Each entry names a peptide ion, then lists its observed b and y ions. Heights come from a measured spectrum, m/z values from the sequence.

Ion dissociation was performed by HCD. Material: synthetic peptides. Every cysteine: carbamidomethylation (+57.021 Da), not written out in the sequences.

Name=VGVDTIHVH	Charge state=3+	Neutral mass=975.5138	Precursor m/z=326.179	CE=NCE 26
156.077 | 37 (y1)
157.097 | 39 (b2)
196.606 | 3 (y3++)
253.148 | 2 (y4++)
255.145 | 16 (y2)
303.672 | 7 (y5++)
361.185 | 27 (y6++)
371.193 | 1 (b4)
392.204 | 36 (y3)
410.719 | 10 (y7++)
439.230 | 24 (y8++)
505.288 | 18 (y4)
606.336 | 28 (y5)
721.363 | 100 (y6)

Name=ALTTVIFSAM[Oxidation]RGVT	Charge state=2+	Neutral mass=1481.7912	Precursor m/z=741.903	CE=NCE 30
120.066 | 3 (y1)
185.128 | 31 (b2)
219.134 | 2 (y2)
286.176 | 16 (b3)
387.224 | 14 (b4)
432.257 | 8 (y4)
486.292 | 29 (b5)
499.260 | 2 (y9++)
579.292 | 9 (y5)
599.376 | 7 (b6)
632.840 | 2 (b12++)
650.329 | 18 (y6)
737.361 | 59 (y7)
884.429 | 89 (y8)
997.514 | 100 (y9)
1096.582 | 17 (y10)
1197.630 | 11 (y11)
1264.672 | 4 (b12)
1298.677 | 8 (y12)

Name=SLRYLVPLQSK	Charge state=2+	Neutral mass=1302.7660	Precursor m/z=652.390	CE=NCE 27
147.113 | 13 (y1)
201.123 | 1 (b2)
234.145 | 42 (y2)
357.224 | 6 (b3)
362.203 | 13 (y3)
415.250 | 13 (b7++)
471.792 | 3 (b8++)
475.287 | 3 (y4)
520.288 | 2 (b4)
535.821 | 5 (b9++)
552.332 | 2 (y9++)
572.340 | 71 (y5)
579.338 | 5 (b10++)
633.372 | 11 (b5)
671.409 | 7 (y6)
732.440 | 100 (b6)
784.493 | 1 (y7)
829.493 | 2 (b7)
942.577 | 27 (b8)
947.556 | 4 (y8)
1070.636 | 30 (b9)
1157.668 | 10 (b10)

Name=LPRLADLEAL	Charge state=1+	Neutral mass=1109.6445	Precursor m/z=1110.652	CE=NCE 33
211.144 | 2 (b2)
367.245 | 12 (b3)
480.329 | 3 (b4)
551.366 | 4 (b5)
666.393 | 100 (b6)
779.477 | 7 (b7)
900.515 | 9 (y8)
908.520 | 22 (b8)
979.557 | 9 (b9)
997.568 | 56 (y9)

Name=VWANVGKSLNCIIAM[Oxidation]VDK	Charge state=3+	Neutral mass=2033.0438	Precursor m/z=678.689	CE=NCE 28
147.113 | 5 (y1)
262.140 | 5 (y2)
286.155 | 46 (b2)
346.686 | 2 (y6++)
357.192 | 10 (b3)
361.208 | 4 (y3)
471.235 | 7 (b4)
483.243 | 2 (y8++)
508.244 | 4 (y4)
570.303 | 7 (b5)
579.281 | 19 (y5)
615.308 | 3 (b11++)
640.323 | 6 (y11++)
692.365 | 29 (y6)
704.370 | 5 (y12++)
732.881 | 35 (y13++)
782.415 | 14 (y14++)
805.449 | 12 (y7)
839.437 | 31 (y15++)
874.955 | 100 (y16++)
965.479 | 6 (y8)
967.995 | 11 (y17++)
1079.522 | 6 (y9)
1192.606 | 2 (y10)
1229.609 | 2 (b11)
1279.638 | 7 (y11)